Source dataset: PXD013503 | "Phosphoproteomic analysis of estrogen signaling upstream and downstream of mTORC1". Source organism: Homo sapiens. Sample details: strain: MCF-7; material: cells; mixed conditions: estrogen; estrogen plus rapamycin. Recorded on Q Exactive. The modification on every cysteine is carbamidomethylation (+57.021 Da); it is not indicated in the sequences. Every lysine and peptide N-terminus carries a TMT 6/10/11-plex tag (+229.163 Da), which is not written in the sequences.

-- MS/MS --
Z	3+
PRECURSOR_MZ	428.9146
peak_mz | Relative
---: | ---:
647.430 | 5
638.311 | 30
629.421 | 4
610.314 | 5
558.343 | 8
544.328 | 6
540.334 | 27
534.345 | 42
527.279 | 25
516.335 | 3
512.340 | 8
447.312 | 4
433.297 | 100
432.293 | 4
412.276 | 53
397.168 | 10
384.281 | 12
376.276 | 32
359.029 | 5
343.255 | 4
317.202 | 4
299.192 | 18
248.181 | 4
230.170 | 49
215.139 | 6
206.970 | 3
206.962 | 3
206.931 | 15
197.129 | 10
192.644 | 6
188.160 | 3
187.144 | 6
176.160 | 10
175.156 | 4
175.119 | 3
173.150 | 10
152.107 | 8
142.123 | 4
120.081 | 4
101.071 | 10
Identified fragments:
376.276  y1 +K
433.297  y2 +G
534.345  y3 +T
647.430  y4 +L
397.168  b1 +S[Phospho]
638.311  b3 +LQ
516.335  y3-18
629.421  y4-18
412.276  b2-98
540.334  b3-98
610.314  a3
187.144  internal-LT-28
197.129  internal-LT-18
215.139  internal-LT
101.071  immonium Q
230.170  intact tag
Best match: S[Phospho]LQLTGK (confident, 99%)
PTMs: phosphorylation on S1; Error: -2.8 ppm; Share of listed intensity explained: 69%; From protein: SUN domain-containing ossification factor (SUCO, Q9UBS9); Position in protein: 1081-1087; Species: Homo sapiens; Order not shown by the fragments: L2-Q3